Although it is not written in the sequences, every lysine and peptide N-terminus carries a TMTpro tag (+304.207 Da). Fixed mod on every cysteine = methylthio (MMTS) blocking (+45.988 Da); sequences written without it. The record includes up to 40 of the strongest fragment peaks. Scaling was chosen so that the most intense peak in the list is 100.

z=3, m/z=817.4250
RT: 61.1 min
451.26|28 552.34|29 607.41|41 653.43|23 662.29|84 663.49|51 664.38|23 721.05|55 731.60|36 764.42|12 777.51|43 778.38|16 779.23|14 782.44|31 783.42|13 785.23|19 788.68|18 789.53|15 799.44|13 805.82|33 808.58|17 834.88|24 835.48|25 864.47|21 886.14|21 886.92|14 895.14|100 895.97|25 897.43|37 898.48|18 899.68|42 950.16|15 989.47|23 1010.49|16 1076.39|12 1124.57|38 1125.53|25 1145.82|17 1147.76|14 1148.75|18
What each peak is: 451.26: y1 +K, 552.34: y2 +T, 653.43: y3 +T, 782.44: y4 +E, 897.43: y5 +D, 1010.49: y6 +L, 1124.57: y7 +N, 731.60: y10(2+) +SHL, 895.14: y13(2+) +PDD, 662.29: b3 +ELD, 989.47: b6 +PDD, 1076.39: b7 +S, 607.41: b8(2+) +H, 721.05: b10(2+) +LN, 777.51: b11(2+) +L, 834.88: b12(2+) +D, 899.68: b13(2+) +E, 950.16: b14(2+) +T, 764.42: y4-H2O, 783.42: y4 M+1, 898.48: y5 M+1, 1125.53: y7 M+1
Hits:
  ELDPDDSHLNLDETTK (99%)
Mods: only the fixed ones
From protein: Bromodomain-containing protein 9 (BRD9, Q9H8M2)
Protein's organism: Homo sapiens
Residues whose order the peaks leave open: E1-D3, P4-D6

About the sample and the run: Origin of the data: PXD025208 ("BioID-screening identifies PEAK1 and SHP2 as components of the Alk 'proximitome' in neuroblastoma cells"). The sample under study is from Homo sapiens. Streptavidin pull-down of biotinylated proteins, on-bead LysC/trypsin digestion, TMTpro 16-plex labelling, high-pH reversed-phase fractionation into 5 fractions; nanoLC C18 on Orbitrap Fusion Lumos, SPS-MS3 reporter quantitation. The sample: strain: neuroblastoma cell line expressing inducible ALK-BirA*; material: cells; extract: streptavidin pull-down of biotinylated proteins. enzyme=trypsin. Recorded with CID fragmentation (instrument: Orbitrap Fusion Lumos). Expect fragment mass errors of up to 0.5 m/z.